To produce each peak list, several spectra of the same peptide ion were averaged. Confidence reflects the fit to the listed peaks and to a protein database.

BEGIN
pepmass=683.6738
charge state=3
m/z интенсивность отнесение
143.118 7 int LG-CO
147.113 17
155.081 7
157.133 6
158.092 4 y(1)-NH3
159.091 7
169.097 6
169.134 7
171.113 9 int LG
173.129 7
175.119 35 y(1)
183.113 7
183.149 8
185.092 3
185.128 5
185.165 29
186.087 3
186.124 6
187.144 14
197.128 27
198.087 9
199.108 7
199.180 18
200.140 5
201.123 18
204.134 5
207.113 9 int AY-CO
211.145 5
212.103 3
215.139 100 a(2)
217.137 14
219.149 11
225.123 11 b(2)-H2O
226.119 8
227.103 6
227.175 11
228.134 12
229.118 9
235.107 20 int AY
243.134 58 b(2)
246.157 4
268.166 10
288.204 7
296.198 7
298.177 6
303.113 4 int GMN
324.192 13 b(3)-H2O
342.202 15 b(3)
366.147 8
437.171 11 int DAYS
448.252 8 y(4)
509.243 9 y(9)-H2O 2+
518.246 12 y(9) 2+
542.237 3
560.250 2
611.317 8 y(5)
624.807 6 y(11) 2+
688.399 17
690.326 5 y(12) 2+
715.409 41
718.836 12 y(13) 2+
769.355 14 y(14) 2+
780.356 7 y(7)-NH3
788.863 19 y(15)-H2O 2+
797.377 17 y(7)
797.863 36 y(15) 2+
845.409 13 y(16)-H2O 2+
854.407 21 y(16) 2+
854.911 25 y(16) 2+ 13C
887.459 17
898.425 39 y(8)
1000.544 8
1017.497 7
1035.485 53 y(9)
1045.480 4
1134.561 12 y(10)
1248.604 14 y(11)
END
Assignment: EIVLGTGMNVHTDAYSVSR
Estimated confidence: firm
Monoisotopic mass: 2047.9997 Da; Matched intensity: 59%; Source protein: 3-ketoacyl-CoA thiolase FadI (fadI, P76503); Location: 79-97; Taxon: Escherichia coli; Residues the ladder does not order: E1-I2, D13-A14, S16-S18

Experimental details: Sample organism: Escherichia coli. Fragmentation was done with HCD.